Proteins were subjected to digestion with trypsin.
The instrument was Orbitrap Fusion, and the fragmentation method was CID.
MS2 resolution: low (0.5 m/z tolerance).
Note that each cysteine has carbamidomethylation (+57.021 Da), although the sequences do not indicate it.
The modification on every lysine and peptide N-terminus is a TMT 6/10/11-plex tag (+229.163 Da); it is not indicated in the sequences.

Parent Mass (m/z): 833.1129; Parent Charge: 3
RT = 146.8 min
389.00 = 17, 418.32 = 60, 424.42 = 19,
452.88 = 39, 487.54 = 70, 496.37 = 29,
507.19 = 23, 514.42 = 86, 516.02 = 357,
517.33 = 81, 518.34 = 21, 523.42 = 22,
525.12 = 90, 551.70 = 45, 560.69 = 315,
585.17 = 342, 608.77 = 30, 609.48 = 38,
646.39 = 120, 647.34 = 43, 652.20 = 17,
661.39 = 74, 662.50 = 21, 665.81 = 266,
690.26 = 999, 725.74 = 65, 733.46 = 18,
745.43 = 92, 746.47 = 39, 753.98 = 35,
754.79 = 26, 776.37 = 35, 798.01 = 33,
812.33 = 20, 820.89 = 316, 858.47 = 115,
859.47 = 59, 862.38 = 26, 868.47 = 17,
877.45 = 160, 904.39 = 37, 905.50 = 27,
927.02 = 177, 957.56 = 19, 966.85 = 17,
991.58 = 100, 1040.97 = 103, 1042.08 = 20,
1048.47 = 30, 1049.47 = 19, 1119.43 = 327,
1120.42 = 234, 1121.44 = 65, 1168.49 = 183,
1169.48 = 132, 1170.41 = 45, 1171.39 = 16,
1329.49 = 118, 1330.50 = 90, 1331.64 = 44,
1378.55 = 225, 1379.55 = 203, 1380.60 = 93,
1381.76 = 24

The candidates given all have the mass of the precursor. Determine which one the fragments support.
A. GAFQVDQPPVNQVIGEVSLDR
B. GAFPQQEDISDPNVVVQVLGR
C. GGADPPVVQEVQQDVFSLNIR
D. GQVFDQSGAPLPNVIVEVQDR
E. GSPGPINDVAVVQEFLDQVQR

Choose D, GQVFDQSGAPLPNVIVEVQDR. A count of matched b and y ions gives 1 for A, 2 for B, 2 for C, 21 for D and 3 for E.

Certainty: very high
Annotation: 418.32 [y3+], 517.33 [y4+], 646.39 [y5+], 745.43 [y6+], 858.47 [y7+], 957.56 [y8+], 1168.49 [y10+], 585.17 [y10++], 1378.55 [y12+], 690.26 [y12++], 725.74 [y13++], 753.98 [y14++], 514.42 [b3+], 661.39 [b4+], 776.37 [b5+], 904.39 [b6+], 991.58 [b7+], 1048.47 [b8+], 525.12 [b8++], 1119.43 [b9+], 560.69 [b9++], 608.77 [b10++], 1329.49 [b11+], 665.81 [b11++], 820.89 [b14++], 877.45 [b15++], 1040.97 [b18++], 518.34 [y4+ iso1], 647.34 [y5+ iso1], 662.50 [b4+ iso1], 746.47 [y6+ iso1], 859.47 [y7+ iso1], 905.50 [b6+ iso1], 1049.47 [b8+ iso1], 1120.42 [b9+ iso1], 1169.48 [y10+ iso1], 1330.50 [b11+ iso1], 1379.55 [y12+ iso1]